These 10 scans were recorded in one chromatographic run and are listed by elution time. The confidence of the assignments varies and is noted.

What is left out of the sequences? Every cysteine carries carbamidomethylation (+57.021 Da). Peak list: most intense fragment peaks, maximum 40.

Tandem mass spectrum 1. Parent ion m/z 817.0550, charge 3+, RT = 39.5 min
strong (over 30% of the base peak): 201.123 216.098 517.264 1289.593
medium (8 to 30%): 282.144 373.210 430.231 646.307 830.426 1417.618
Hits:
- EVASTNITQSQSDQEALESGPEK via the M+1 peak (confidence 0.85)
Modifications: none | Elemental formula: C99H162N28O44 | Share of listed intensity explained: 94% | Bonds covered: 6 of 22 | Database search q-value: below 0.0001 | Observed mass: 2448.143 Da (M+1 peak)
Peak labels: 201.123 (a2) | 216.098 (int TN) | 282.144 (b3-18) | 373.210 (y3) | 430.231 (y4) | 517.264 (y5) | 646.307 (y6) | 830.426 (y8) | 1289.593 (y12)

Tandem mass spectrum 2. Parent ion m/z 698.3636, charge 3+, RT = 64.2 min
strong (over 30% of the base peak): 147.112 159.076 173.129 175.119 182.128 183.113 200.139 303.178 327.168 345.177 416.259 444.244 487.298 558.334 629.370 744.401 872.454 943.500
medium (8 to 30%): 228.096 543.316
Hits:
- TGAIVVGYTATDAGADAAALGAR via the M+1 peak (confidence 0.90)
Modifications: none | Elemental formula: C89H146N26O32 | Share of listed intensity explained: 49% | Bonds covered: 10 of 22 | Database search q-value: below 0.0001 | Observed mass: 2092.069 Da (M+1 peak)
Peak labels: 159.076 (b2) | 175.119 (y1) | 303.178 (y3) | 416.259 (y4) | 487.298 (y5) | 558.334 (y6) | 629.370 (y7) | 744.401 (y8) | 872.454 (y10) | 943.500 (y11)

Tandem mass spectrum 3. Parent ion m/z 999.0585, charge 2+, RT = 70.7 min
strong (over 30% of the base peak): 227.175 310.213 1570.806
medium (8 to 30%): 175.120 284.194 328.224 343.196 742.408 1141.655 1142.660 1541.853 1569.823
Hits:
- LLTVPTDDGKLTPELIDR via the M+1 peak (confidence 0.90)
Modifications: none | Elemental formula: C88H150N22O30 | Share of listed intensity explained: 60% | Bonds covered: 6 of 17 | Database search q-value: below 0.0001 | Observed mass: 1996.102 Da (M+1 peak)
Peak labels: 175.120 (y1) | 227.175 (b2) | 310.213 (b3-18) | 328.224 (b3) | 742.408 (y6) | 1141.655 (y10) | 1142.660 (y10 isotope) | 1569.823 (y14)

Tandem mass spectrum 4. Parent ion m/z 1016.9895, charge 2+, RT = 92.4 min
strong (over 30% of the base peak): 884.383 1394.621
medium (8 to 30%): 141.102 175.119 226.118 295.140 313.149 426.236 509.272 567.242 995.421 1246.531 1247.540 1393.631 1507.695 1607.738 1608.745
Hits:
- PAGSLTLFSFQPGYSDSMK (confidence 0.90)
Modifications: none | Elemental formula: C92H137N21O29S | Error: +1.6 ppm | Share of listed intensity explained: 68% | Bonds covered: 7 of 18 | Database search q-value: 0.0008 | Observed mass: 2031.964 Da | Termini: one end was not made by the enzyme
Peak labels: 141.102 (a2) | 226.118 (b3) | 295.140 (b4-18) | 313.149 (b4) | 426.236 (b5) | 509.272 (b6-18) | 567.242 (y5) | 884.383 (y8) | 995.421 (y9-17) | 1246.531 (y11) | 1393.631 (y12) | 1607.738 (y14)

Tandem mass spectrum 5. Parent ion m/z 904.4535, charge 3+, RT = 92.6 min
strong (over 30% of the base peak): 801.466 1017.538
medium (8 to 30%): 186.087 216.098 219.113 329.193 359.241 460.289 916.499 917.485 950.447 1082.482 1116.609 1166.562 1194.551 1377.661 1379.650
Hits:
- YRPEAFGEMIGQSQVTDPLMTALR via the M+1 peak (confidence 0.90)
Modifications: none | Elemental formula: C118H188N32O37S2 | Share of listed intensity explained: 84% | Bonds covered: 9 of 23 | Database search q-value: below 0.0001 | Observed mass: 2710.339 Da (M+1 peak)
Peak labels: 186.087 (int GQ) | 216.098 (int QS) | 219.113 (int AF) | 359.241 (y3) | 460.289 (y4) | 801.466 (y7) | 916.499 (y8) | 950.447 (b8) | 1017.538 (y9) | 1116.609 (y10) | 1166.562 (a10) | 1194.551 (b10) | 1379.650 (b12)

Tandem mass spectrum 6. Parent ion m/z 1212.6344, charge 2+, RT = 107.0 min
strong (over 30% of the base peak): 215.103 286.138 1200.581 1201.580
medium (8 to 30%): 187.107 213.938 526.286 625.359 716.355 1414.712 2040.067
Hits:
- DVAVPLSDLVTLPQSATPDDIEK via the M+1 peak (confidence 0.60)
Observed mass: 2423.254 Da (M+1 peak)
Peak labels: 187.107 (a2) | 215.103 (b2) | 286.138 (b3) | 526.286 (int PLSDL) | 625.359 (int PLSDLV) | 716.355 (y6) | 1200.581 (y11) | 1201.580 (y11 isotope) | 1414.712 (y13)

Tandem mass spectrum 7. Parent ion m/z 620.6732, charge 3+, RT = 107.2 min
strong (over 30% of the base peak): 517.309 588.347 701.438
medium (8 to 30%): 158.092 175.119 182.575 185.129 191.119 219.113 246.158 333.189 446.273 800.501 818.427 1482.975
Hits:
- FAVEDQLGAGAVIAALSAR via the M+1 peak (confidence 0.98)
Modifications: none | Elemental formula: C82H135N23O26 | Share of listed intensity explained: 89% | Bonds covered: 9 of 18 | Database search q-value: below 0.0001 | Observed mass: 1858.998 Da (M+1 peak)
Peak labels: 158.092 (y1-17) | 175.119 (y1) | 185.129 (int IA) | 191.119 (a2) | 219.113 (b2) | 246.158 (y2) | 333.189 (y3) | 446.273 (y4) | 517.309 (y5) | 588.347 (y6) | 701.438 (y7) | 800.501 (y8)

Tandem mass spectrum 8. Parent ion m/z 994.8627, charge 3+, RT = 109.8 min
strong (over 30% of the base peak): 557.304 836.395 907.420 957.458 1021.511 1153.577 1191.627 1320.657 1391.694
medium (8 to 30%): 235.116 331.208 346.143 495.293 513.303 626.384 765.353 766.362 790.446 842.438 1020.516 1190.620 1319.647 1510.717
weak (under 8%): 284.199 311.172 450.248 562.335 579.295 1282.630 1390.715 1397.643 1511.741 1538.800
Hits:
- LGIASALLGDPHTLILDEPVN[+0.9840]GLDPEGVR (confidence 0.90)
Modifications: deamidation on N21 | Elemental formula: C132H216N34O44 | Error: -1.6 ppm | Share of listed intensity explained: 41% | Bonds covered: 11 of 28 | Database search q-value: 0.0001 | Observed mass: 2981.566 Da
Peak labels: 284.199 (b3) | 331.208 (y3) | 495.293 (b6-18) | 513.303 (b6) | 557.304 (y5) | 562.335 (int PHTLI) | 626.384 (b7) | 842.438 (y8) | 957.458 (y9) | 1153.577 (y11) | 1282.630 (y12) | 1397.643 (y13) | 1510.717 (y14)

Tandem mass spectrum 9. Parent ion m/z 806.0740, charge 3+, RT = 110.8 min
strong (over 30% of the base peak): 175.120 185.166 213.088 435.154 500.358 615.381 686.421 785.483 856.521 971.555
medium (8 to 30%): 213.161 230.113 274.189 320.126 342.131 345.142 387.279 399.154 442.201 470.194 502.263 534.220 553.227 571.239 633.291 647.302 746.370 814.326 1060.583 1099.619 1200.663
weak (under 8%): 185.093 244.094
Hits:
- VIDGFDVPDEGATQDAVADLLVR via the M+1 peak (confidence 0.80)
- VIDGFDVPEDGATQDAVADLIVR via the M+1 peak (confidence 0.05)
Observed mass: 2415.200 Da (M+1 peak)
Peak labels for the leading candidate: 175.120 (y1) | 185.093 (int PD-28) | 185.166 (a2) | 213.088 (int PD) | 213.161 (b2) | 230.113 (int TQ) | 244.094 (int QD) | 274.189 (y2) | 320.126 (int DGF) | 342.131 (int PDE) | 345.142 (int TQD) | 399.154 (int PDEG) | 435.154 (int DGFD) | 500.358 (y4) | 571.239 (int PDEGAT) | 615.381 (y5) | 647.302 (b6) | 686.421 (y6) | 746.370 (b7) | 785.483 (y7) | 856.521 (y8) | 971.555 (y9) | 1099.619 (y10) | 1200.663 (y11)

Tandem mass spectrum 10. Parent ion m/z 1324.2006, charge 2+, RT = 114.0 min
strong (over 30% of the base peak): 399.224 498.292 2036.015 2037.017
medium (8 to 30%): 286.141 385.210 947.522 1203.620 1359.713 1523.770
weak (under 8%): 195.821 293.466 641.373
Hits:
- GDLIVIPTDTVYGVAADAFSPAAVQR via the M+1 peak (confidence 0.90)
Modifications: none | Elemental formula: C119H188N30O38 | Share of listed intensity explained: 84% | Bonds covered: 7 of 25 | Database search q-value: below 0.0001 | Observed mass: 2646.387 Da (M+1 peak)
Peak labels: 286.141 (b3) | 399.224 (b4) | 498.292 (b5) | 641.373 (y6) | 1203.620 (y12) | 1359.713 (y14) | 2036.015 (y20) | 2037.017 (y20 isotope)

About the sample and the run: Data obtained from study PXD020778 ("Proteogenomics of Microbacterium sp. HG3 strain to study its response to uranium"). The biological source of the sample is Microbacterium sp. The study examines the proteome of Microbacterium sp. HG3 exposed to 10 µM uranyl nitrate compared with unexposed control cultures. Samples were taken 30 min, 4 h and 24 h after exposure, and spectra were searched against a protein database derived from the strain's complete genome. Recorded for this sample: strain: HG3. The digesting enzyme was trypsin. Instrument = Q Exactive HF.